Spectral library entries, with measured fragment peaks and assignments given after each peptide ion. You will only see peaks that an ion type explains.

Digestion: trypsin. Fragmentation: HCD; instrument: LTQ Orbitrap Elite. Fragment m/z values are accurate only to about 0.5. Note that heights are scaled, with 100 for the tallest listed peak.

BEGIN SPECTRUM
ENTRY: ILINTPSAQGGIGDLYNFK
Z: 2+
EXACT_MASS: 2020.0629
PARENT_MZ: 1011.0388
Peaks
199.1;56.90 (a(2))
227.2;80.20 (b(2))
408.2;29.80 (y(3))
454.4;35.39 (b(4))
571.4;32.19 (y(4))
684.4;51.20 (y(5))
856.5;50.38 (y(7))
1083.6;40.41 (y(10))
1084.6;25.27 (y(10) iso1)
1194.7;28.17 (y(11)-NH3)
1211.7;39.67 (y(11))
1466.9;100.00 (y(14))
1467.8;99.49 (y(14) iso1)
1567.8;29.34 (y(15))
END SPECTRUM
Certainty: high

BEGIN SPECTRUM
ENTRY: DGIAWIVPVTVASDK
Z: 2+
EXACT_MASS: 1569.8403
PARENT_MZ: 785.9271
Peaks
159.1;7.95 (Imm-W)
258.2;32.76 (a(3))
286.1;51.61 (b(3))
349.2;4.89 (y(3))
357.2;30.25 (b(4))
402.2;4.05 (y(4)-H2O)
420.3;15.81 (y(4))
501.4;5.45 (y(5)-H2O)
515.3;13.02 (a(5))
519.3;10.02 (y(5))
525.3;3.96 (b(5)-H2O)
543.3;18.21 (b(5))
620.4;12.05 (y(6))
628.3;5.26 (a(6))
656.4;10.30 (b(6))
777.1;3.64 (precursor-H2O 2+)
798.5;3.78 (y(8)-H2O)
816.5;100.00 (y(8))
817.5;24.13 (y(8) iso1)
897.5;4.55 (y(9)-H2O)
915.6;65.33 (y(9))
916.6;17.83 (y(9) iso1)
1028.7;59.96 (y(10))
1029.7;22.86 (y(10) iso1)
1214.8;31.10 (y(11))
1215.8;11.16 (y(11) iso1)
1285.8;12.63 (y(12))
1286.8;8.86 (y(12) iso1)
END SPECTRUM
Certainty: high